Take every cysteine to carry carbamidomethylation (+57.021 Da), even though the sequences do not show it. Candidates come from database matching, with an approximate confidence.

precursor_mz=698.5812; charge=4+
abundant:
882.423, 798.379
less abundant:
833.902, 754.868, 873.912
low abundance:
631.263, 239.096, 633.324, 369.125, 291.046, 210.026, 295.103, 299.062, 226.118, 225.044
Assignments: y(10) 2+ = 633.324 | y(13) 2+ +GGE = 754.868 | y(14) 2+ +S = 798.379 | y(15) 2+ +A = 833.902 | y(16) 2+ +P = 882.423 | y(16)-NH3 2+ = 873.912 | internal QP = 226.118
Sequences that fit:
  TAPGAPGSSSSQPASGGEGEPQEEKHRR, probability 0.60
  none of these, probability 0.40
Precursor neutral mass: 2790.296 Da

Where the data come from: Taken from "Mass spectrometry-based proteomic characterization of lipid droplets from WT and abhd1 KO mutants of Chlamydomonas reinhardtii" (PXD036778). Sample species: Chlamydomonas reinhardtii. The sample: material: isolated lipid droplets; treatment: nitrogen starvation; genotype: abhd1-2 knockout. Enzyme used for proteolysis: trypsin. Source instrument: Q Exactive HF.